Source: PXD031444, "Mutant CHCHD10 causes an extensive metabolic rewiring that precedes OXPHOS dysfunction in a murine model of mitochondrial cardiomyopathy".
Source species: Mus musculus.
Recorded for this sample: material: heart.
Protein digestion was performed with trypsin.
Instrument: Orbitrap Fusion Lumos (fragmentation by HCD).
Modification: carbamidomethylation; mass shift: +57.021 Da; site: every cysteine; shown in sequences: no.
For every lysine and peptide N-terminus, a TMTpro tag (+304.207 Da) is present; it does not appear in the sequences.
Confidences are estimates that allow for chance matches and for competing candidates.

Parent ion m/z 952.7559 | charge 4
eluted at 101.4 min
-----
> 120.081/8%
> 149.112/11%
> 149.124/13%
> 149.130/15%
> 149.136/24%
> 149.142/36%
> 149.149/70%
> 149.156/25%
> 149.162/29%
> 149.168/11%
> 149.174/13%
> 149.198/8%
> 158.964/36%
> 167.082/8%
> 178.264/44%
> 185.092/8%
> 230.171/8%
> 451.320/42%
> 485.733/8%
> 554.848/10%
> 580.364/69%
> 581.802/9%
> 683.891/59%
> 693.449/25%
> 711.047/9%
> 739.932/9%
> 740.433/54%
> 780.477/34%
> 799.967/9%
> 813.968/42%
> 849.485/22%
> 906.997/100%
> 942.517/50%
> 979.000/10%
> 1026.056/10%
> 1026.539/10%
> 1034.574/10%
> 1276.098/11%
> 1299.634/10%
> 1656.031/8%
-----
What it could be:
  KEELEELFADAPSLGAEAGDTDMSIEK - 0.90
Chemical formula: C147[13C]21H270N32[15N]6O58S
Calculated mass: 3806.9594 Da
Precursor error: +9.2 ppm
Share of listed intensity explained: 57%
Bond coverage: 13 of 26
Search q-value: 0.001
Protein match: Spectrin beta chain, erythrocytic (Sptb, P15508)
Position in protein: 1424-1450
Organism: Mus musculus
Measured neutral mass: 3806.994 Da
Peak identities:
* 451.320 = y1
* 580.364 = y2
* 693.449 = y3
* 780.477 = y4
* 1026.539 = y6
* 1299.634 = y9
* 554.848 = b4(2+)
* 683.891 = b6(2+)
* 740.433 = b7(2+)
* 813.968 = b8(2+)
* 849.485 = b9(2+)
* 906.997 = b10(2+)
* 942.517 = b11(2+)
* 1026.056 = b13-17(2+)
* 167.082 = internal PS-18
* 185.092 = internal PS
* 120.081 = immonium F